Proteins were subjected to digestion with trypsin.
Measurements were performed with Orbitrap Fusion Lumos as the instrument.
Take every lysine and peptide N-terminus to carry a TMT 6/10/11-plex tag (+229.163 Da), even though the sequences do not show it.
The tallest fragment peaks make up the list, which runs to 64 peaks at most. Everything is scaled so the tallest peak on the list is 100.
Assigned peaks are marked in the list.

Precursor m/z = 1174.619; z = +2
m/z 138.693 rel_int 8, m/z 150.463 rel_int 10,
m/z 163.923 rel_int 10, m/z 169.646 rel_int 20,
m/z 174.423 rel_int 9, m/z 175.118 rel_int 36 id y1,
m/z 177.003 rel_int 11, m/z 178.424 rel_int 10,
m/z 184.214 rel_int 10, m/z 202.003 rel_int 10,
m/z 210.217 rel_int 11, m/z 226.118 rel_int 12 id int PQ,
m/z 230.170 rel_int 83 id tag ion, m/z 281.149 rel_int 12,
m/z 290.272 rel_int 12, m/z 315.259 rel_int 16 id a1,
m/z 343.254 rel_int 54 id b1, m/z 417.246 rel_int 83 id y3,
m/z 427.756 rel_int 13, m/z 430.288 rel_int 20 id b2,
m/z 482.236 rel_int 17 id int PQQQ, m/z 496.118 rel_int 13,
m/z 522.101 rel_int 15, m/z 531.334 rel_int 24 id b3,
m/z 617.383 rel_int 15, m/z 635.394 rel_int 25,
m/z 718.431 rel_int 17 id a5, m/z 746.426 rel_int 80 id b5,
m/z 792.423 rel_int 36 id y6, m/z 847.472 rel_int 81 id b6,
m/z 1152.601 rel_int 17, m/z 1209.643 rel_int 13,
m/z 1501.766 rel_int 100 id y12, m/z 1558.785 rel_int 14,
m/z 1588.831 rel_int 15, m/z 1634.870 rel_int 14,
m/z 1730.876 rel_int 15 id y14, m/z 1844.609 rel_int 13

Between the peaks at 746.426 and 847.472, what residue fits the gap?
Difference 101.046, in line with threonine (T) (residue mass 101.048).

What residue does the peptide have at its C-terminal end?
R = arginine.

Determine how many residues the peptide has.
It has 18 residues.

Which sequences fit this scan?
LSTSQTPQQQVELFDLER, 0.99

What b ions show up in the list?
b1, b2, b3, b5 and b6.

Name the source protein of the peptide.
carnitine O-palmitoyltransferase (CPT1A, A0A8C0S023), residues 684 to 701.